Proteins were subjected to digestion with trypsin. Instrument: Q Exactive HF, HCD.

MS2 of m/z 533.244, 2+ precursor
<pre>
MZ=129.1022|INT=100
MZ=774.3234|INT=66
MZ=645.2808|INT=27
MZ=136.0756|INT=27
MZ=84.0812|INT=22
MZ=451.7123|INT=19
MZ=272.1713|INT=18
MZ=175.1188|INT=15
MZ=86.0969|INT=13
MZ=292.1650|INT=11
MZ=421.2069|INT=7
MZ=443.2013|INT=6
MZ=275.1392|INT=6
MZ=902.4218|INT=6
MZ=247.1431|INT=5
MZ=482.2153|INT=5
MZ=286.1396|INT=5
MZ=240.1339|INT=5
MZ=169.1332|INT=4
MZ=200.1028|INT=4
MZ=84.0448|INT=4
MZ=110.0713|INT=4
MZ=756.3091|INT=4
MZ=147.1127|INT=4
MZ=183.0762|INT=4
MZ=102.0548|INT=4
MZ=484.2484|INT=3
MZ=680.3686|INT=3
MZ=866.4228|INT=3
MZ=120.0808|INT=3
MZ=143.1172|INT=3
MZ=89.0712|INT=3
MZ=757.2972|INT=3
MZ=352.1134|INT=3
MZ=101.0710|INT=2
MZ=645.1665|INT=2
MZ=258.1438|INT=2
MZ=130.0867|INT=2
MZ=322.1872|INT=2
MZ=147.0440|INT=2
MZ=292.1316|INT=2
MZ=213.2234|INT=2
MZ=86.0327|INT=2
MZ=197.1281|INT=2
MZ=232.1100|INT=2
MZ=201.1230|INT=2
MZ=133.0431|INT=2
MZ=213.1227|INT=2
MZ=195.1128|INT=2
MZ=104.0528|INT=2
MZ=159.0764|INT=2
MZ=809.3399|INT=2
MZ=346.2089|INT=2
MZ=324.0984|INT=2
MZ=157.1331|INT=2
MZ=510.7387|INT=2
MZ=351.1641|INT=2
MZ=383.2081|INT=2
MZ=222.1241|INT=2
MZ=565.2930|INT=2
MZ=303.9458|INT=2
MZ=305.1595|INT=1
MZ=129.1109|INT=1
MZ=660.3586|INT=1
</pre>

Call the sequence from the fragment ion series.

Taking the precursor at m/z 533.244 with its charge of 2+, we get a neutral mass of 1064.473 Da.

Reading from the C-terminal end, the y series starts at water plus a proton (19.018):
y1 175.1188: +156.1010 = R
y2 322.1872: +147.0684 = F
y3 482.2153: +160.0281 = C(+57.02)
y4 645.2808: +163.0655 = Y
y5 774.3234: +129.0426 = E
y6 902.4218: +128.0984 = K
Final y -> MH+: 163.06 = Y

b series (read from the N-terminus; start 1.007, a proton):
b2 292.1650: +291.1577 = maybe K + Y; order not shown
b3 421.2069: +129.0419 = E

Spectrum assigned to YKEYC[+57.0215]FR (calc. 1064.475 Da).

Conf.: confident
Annotated peaks:
mz,ion
175.1188,y1 +R
322.1872,y2 +F
482.2153,y3 +C[+57.0215]
645.2808,y4 +Y
774.3234,y5 +E
902.4218,y6 +K
451.7123,y6^2
292.1650,b2 +YK
421.2069,b3 +E
305.1595,y2-NH3
756.3091,y5-H2O
757.2972,y5-NH3
443.2013,y6-NH3^2
275.1392,b2-NH3
240.1339,int(KE-H2O)
258.1438,int(KE)
324.0984,int(YC[+57.0215])
84.0448,imm E-H2O
84.0812,imm K-NH3
102.0548,imm E
120.0808,imm F
133.0431,imm C(cam)
136.0756,imm Y